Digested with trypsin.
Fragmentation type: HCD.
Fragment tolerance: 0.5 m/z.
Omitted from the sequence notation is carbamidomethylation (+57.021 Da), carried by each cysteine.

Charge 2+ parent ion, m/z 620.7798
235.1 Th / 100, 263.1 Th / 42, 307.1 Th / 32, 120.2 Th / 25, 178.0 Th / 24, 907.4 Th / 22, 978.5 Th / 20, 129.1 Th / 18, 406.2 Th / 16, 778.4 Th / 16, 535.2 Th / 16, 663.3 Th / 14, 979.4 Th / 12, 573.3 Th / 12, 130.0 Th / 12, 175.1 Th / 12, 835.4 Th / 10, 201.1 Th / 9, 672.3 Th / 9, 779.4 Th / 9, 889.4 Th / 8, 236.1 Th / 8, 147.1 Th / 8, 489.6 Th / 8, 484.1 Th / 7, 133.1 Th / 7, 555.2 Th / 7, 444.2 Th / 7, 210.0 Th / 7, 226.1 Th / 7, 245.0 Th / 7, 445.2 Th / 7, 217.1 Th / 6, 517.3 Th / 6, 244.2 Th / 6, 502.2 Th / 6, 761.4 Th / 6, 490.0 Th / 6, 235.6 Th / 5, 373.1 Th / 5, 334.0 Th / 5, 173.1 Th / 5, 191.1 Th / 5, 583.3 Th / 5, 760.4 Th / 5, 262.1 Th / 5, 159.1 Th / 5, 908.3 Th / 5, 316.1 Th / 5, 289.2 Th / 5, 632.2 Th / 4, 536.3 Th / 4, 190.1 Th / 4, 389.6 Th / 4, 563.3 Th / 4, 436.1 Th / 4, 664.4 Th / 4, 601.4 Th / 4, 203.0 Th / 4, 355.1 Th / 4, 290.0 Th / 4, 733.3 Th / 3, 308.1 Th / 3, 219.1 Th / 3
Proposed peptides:
- DFAEDKEVCK (0.99)
Modified residues: only the fixed ones
Formula: C52H81N13O20S
Calculated mass: 1239.5442 Da
Error: +0.7 ppm
Intensity explained: 63%
Backbone bonds with an ion: 9 of 9
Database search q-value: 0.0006
Observed mass: 1239.545 Da
Peptide ends: one end was not made by the enzyme
Peaks accounted for:
* 235.1 = a2+
* 263.1 = b2+
* 307.1 = y2+
* 120.2 = immonium F
* 907.4 = y7+
* 978.5 = y8+
* 129.1 = y1-H2O+
* 406.2 = y3+
* 778.4 = y6+
* 535.2 = y4+
* 663.3 = y5+
* 979.4 = y8+ M+1
* 835.4 = b7+
* 779.4 = y6+ M+1
* 889.4 = y7-H2O+
* 147.1 = y1+
* 245.0 = b2-H2O+
* 517.3 = y4-H2O+
* 761.4 = y6-NH3+
* 760.4 = y6-H2O+
* 908.3 = y7+ M+1
* 316.1 = b3-H2O+
* 289.2 = y2-H2O+
* 536.3 = y4+ M+1
* 563.3 = y9++
* 664.4 = y5+ M+1